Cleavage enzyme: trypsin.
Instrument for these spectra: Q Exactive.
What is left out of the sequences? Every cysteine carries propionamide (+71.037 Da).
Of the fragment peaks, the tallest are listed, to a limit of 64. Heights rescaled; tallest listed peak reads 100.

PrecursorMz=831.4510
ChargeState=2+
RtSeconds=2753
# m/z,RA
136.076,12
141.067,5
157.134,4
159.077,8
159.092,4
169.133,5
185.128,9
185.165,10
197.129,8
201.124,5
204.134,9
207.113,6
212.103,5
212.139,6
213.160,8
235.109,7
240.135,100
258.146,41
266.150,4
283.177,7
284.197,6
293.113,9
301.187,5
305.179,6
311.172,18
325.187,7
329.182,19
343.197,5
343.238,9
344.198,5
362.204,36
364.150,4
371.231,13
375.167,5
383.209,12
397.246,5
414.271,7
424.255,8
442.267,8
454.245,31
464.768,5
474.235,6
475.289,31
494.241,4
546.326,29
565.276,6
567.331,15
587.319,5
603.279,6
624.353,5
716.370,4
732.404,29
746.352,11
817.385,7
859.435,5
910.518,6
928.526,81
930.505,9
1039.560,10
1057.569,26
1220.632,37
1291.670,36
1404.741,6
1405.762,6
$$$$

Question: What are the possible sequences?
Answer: GTVIAYEPVWAIGTGK, 99%

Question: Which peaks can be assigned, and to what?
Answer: {"204.13": "y_2", "305.18": "y_3", "362.20": "y_4", "475.29": "y_5", "546.33": "y_6", "732.40": "y_7", "928.53": "y_9", "464.77": "y_9 2+", "1057.57": "y_10", "1220.63": "y_11", "1291.67": "y_12", "159.08": "b_2", "258.15": "b_3", "371.23": "b_4", "442.27": "b_5", "910.52": "y_9-H2O", "1039.56": "y_10-H2O", "141.07": "b_2-H2O", "240.14": "b_3-H2O", "424.26": "b_5-H2O", "587.32": "b_6-H2O", "343.24": "a_4", "414.27": "a_5", "157.13": "internal-IA-CO", "169.13": "internal-PV-CO", "185.13": "internal-IA", "185.17": "internal-VI-CO", "197.13": "internal-PV", "201.12": "internal-TV", "207.11": "internal-AY-CO", "213.16": "internal-VI", "235.11": "internal-AY", "284.20": "internal-VIA", "293.11": "internal-YE", "329.18": "internal-IGTG", "343.20": "internal-AIGT", "364.15": "internal-AYE", "383.21": "internal-PVW", "454.25": "internal-PVWA", "567.33": "internal-PVWAI", "624.35": "internal-PVWAIG", "136.08": "imm(Y)", "159.09": "imm(W)"}

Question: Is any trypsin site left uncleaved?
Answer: No, none.

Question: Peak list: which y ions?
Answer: y2, y3, y4, y5, y6, y7, y9, y10, y11 and y12.

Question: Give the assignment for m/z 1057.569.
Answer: The identity of the m/z 1057.569 peak is y_10: the last 10 residues (EPVWAIGTGK), charge 1+.

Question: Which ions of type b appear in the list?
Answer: b2, b3, b4 and b5.